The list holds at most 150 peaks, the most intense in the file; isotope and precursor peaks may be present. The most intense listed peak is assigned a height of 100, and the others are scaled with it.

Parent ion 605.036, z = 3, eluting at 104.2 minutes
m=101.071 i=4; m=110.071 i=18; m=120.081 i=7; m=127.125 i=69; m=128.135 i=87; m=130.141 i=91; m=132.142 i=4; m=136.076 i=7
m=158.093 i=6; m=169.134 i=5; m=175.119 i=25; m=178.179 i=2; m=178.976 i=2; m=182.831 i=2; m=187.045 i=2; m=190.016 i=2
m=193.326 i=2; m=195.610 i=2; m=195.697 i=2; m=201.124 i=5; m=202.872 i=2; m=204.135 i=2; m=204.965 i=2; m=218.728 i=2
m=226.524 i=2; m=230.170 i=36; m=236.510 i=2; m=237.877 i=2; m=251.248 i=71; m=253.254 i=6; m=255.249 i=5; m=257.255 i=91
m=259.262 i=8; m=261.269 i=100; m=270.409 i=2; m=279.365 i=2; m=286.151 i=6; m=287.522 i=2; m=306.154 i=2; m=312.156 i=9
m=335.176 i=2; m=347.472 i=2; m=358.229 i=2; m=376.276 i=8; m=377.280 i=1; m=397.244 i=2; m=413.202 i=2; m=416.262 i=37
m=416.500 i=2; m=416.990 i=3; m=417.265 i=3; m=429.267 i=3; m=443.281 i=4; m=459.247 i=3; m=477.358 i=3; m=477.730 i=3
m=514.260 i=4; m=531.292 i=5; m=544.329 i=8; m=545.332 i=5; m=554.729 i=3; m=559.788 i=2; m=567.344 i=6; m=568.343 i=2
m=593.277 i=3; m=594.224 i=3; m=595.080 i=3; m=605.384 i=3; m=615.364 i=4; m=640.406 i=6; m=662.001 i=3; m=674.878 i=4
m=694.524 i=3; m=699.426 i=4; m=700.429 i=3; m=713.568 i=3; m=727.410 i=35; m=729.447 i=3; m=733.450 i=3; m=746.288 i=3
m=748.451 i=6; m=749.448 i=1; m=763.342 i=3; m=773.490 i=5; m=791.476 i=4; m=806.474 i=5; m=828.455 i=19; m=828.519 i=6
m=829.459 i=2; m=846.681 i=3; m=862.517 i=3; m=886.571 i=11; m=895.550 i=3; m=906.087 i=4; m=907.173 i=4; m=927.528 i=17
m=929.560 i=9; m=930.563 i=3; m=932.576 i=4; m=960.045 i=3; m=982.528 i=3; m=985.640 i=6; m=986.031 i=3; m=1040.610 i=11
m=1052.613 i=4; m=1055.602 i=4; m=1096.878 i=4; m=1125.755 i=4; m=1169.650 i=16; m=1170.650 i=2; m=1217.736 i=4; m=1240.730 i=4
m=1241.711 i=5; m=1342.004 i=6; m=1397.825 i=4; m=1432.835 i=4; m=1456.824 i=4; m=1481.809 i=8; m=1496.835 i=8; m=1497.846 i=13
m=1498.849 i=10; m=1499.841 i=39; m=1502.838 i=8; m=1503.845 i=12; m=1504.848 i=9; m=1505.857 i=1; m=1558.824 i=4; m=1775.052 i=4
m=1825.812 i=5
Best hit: [TMT6plex]-GK[TMT6plex]ELVTPVDLQR
Probability: 99%
Molecular formula: C75[13C]8H143N19[15N]2O23
Theoretical neutral mass: 1812.0875 Da
Bonds covered: 8 of 11
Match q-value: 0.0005
Observed mass: 1812.086 Da
Residues whose order the peaks leave open: G1-K2, P7-V8, L10-Q11
Peak assignments:
130.141,tag reporter
128.135,tag reporter
127.125,tag reporter
416.262,y3
230.170,intact tag
727.410,y6
175.119,y1
828.455,y7
927.528,y8
1169.650,y10
1040.610,y9
886.571,b4
312.156,int(PVD)
286.151,y2-NH3
985.640,b5
158.093,y1-NH3
773.490,b3
531.292,y4
699.426,b9(2+)
101.071,imm. Q
514.260,y4-NH3
1397.825,b9
417.265,y3 isotope
397.244,int(VTPV)
413.202,int(TPVD)
829.459,y7 isotope
1170.650,y10 isotope

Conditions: Derived from Mytilus galloprovincialis. Sample details: run type: fraction series; material: gills; mixed conditions: control, solvent control (acetone) and TDCPP 10 µg/L at 7 and 28 days; extract: high pH reversed-phase peptide fraction; fraction: fraction 6. Proteolytic enzyme: trypsin. Data were collected on LTQ Orbitrap Elite.